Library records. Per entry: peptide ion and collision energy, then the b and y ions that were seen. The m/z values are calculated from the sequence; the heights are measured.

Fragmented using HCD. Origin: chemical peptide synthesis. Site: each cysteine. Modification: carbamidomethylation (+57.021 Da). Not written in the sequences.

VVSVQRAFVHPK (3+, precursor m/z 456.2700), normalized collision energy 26
147.113	0.6 y1
199.144	10.1 b2
244.166	7.3 y2
286.176	0.6 b3
370.724	0.1 b7^2
381.224	0.7 y3
427.753	0.3 y7^2
480.293	0.2 y4
491.783	1.8 y8^2
541.317	3.3 y9^2
562.322	0.4 b10^2
584.833	100.0 y10^2
627.361	0.1 y5
634.367	18.3 y11^2
887.510	0.2 b8
986.578	0.2 b9

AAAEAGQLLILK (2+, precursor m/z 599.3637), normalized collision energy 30
143.081	72.6 b2
147.113	48.8 y1
214.119	47.5 b3
260.197	45.5 y2
343.161	37.2 b4
373.281	30.2 y3
414.198	10.4 b5
486.365	17.8 y4
492.808	3.2 y9^2
528.327	9.9 y10^2
712.362	9.9 b8
727.508	7.9 y6
784.529	86.1 y7
825.446	10.3 b9
855.566	100.0 y8
984.609	37.7 y9
1055.646	28.0 y10

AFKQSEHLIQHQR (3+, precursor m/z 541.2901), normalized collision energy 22
397.735	31.6 y6^2
414.704	20.9 b7^2
466.265	20.3 y7^2
471.246	36.4 b8^2
527.788	44.7 b9^2
568.295	30.5 y4
574.302	30.0 y9^2
591.817	15.8 b10^2
638.331	76.0 y10^2
681.379	26.0 y5
702.379	100.0 y11^2
794.463	14.6 y6

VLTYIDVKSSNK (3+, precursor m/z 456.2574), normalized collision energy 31
131.081	11.0 y2^2
147.113	100.0 y1
213.160	37.0 b2
331.695	19.0 y6^2
389.209	26.4 y7^2
435.220	33.6 y4
445.751	35.8 y8^2
527.282	45.2 y9^2
563.315	34.8 y5
577.806	78.0 y10^2
634.348	31.7 y11^2
777.410	61.3 y7
890.494	61.3 y8
1053.557	12.2 y9

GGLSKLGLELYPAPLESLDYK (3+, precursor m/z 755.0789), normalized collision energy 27
147.113	4.6 y1
310.176	10.9 y2
315.166	3.0 b4
428.250	7.2 b9^2
443.261	3.5 b5
482.753	44.6 y8^2
484.792	9.2 b10^2
518.271	3.9 y9^2
556.345	4.8 b6
566.324	4.4 b11^2
566.798	50.0 y10^2
625.319	7.7 y5
648.330	14.9 y11^2
726.451	14.1 b8
754.362	6.1 y6
825.935	4.9 y14^2
854.446	3.4 y15^2
855.493	36.5 b9
964.499	60.7 y8
968.578	64.6 b10
975.035	12.7 y17^2
1018.551	7.5 y18^2
1035.536	13.0 y9
1131.641	29.9 b11
1132.589	100.0 y10
1299.731	6.9 b13

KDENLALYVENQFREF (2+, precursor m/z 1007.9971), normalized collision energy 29
166.086	5.9 y1
244.129	19.1 b2
373.172	17.5 b3
451.230	24.4 y3
487.215	7.9 b4
598.298	25.5 y4
600.299	47.9 b5
671.336	60.9 b6
709.352	8.6 b12^2
726.357	16.4 y5
784.420	76.0 b7
840.400	42.2 y6
860.936	36.0 b14^2
925.458	31.7 b15^2
947.483	39.0 b8
969.442	69.0 y7
1046.552	28.9 b9
1068.511	71.3 y8
1175.594	13.1 b10
1231.574	100.0 y9
1344.658	60.3 y10
1415.695	52.0 y11

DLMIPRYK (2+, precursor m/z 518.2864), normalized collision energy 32
147.113	9.8 y1
229.118	56.2 b2
282.169	2.3 y4^2
310.176	1.5 y2
338.711	2.6 y5^2
360.159	25.7 b3
404.231	6.2 y6^2
445.234	0.7 b7^2
460.773	3.3 y7^2
466.277	2.4 y3
473.243	1.2 b4
563.330	100.0 y4
676.414	37.4 y5
726.397	0.6 b6
807.455	50.8 y6
889.460	1.4 b7

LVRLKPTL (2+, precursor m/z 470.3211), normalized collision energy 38
132.102	27.5 y1
213.160	7.9 b2
233.150	15.8 y2
330.202	15.6 y3
354.250	20.4 b6^2
369.261	31.7 b3
404.774	5.1 b7^2
413.779	17.1 y7^2
458.297	3.3 y4
482.345	7.9 b4
610.440	100.0 b5
727.482	7.0 y6
808.540	4.5 b7
826.551	9.7 y7

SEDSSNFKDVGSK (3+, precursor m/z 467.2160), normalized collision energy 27
147.113	7.3 y1
217.082	23.2 b2
291.166	3.1 y3
332.109	2.6 b3
390.235	11.0 y4
447.738	4.5 y8^2
491.254	8.2 y9^2
505.262	4.9 y5
534.770	19.2 y10^2
592.283	100.0 y11^2
633.357	4.5 y6
656.804	11.6 y12^2
780.425	2.5 y7
981.500	1.9 y9

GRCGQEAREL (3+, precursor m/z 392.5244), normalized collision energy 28
132.102	7.4 y1
214.130	32.2 b2
216.095	6.9 b4^2
280.124	2.8 b5^2
374.160	16.1 b3
417.246	27.7 y3
431.182	44.3 b4
458.214	6.2 b8^2
488.283	100.0 y4
559.241	25.6 b5
617.325	80.5 y5
688.283	3.2 b6
745.384	3.6 y6

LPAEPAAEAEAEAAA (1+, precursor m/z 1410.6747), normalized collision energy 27
411.224	29.0 b4
579.314	29.9 b6
650.351	55.3 b7
779.393	84.0 b8
850.430	49.0 b9
979.473	90.0 b10
1000.458	59.8 y11
1050.510	66.1 b11
1179.553	100.0 b12
1250.590	92.6 b13
1297.591	15.8 y14
1321.627	61.3 b14

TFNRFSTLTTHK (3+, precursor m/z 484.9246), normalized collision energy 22
147.113	3.6 y1
243.637	2.3 y4^2
249.123	12.8 b2
260.137	1.2 b4^2
284.172	2.8 y2
300.179	5.7 y5^2
333.672	3.0 b5^2
350.703	5.7 y6^2
377.188	5.7 b6^2
385.219	5.3 y3
394.219	1.9 y7^2
427.711	3.9 b7^2
467.753	0.6 y8^2
484.253	24.7 b8^2
486.267	32.0 y4
519.267	2.0 b4
534.777	2.0 b9^2
545.804	2.0 y9^2
599.351	14.1 y5
602.825	100.0 y10^2
653.831	2.6 b11^2
666.336	2.1 b5
676.359	22.3 y11^2
700.399	9.7 y6
753.368	4.5 b6
787.431	3.8 y7
854.416	9.2 b7
934.499	0.6 y8
967.500	1.5 b8
1169.595	0.7 b10

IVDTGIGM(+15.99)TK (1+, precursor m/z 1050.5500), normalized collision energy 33
147.113	6.3 y1
213.160	9.3 b2
248.160	28.8 y2
328.187	15.1 b3
395.196	27.4 y3
429.234	6.6 b4
452.217	100.0 y4
486.256	51.1 b5
565.301	23.2 y5
599.340	17.3 b6
622.323	41.6 y6
656.361	23.7 b7
723.371	77.5 y7
838.398	33.2 y8
937.466	8.4 y9